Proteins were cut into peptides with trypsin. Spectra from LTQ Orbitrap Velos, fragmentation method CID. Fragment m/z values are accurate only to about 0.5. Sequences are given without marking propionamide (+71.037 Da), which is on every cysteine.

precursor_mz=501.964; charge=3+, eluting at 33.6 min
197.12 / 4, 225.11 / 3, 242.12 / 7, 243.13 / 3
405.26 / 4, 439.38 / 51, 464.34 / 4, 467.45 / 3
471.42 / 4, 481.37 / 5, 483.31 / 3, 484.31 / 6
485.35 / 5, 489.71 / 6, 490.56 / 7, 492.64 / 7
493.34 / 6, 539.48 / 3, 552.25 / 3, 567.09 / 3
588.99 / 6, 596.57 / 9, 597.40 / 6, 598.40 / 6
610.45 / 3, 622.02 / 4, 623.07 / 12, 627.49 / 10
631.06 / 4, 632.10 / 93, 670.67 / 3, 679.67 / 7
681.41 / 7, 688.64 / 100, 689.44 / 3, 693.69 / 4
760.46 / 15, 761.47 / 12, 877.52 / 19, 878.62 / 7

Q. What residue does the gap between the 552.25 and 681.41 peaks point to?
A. A difference of 129.16 is observed; it matches glutamate (E), residue mass 129.04.

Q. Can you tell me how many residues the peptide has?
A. The peptide is 13 residues long.

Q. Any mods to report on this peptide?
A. No, nothing to report.

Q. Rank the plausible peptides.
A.
#1 KIASVKPVEEYLK - very strong, 99%

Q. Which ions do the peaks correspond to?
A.
405.26 → y3-H2O
439.38 → y7++
481.37 → b5-H2O
552.25 → y4
596.57 → y10++
623.07 → b11++ or y11-H2O++
627.49 → b6
632.10 → y11++
681.41 → y5
688.64 → y12++
877.52 → y7
878.62 → y7 13C

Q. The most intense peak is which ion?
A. The ion observed at m/z 688.64 is y12++. It represents the last 12 residues (IASVKPVEEYLK), charge 2+.

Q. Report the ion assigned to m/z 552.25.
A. m/z: 552.25 | Ion: y4 | Description: the last 4 residues (EYLK), charge 1+

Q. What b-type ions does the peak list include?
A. b6.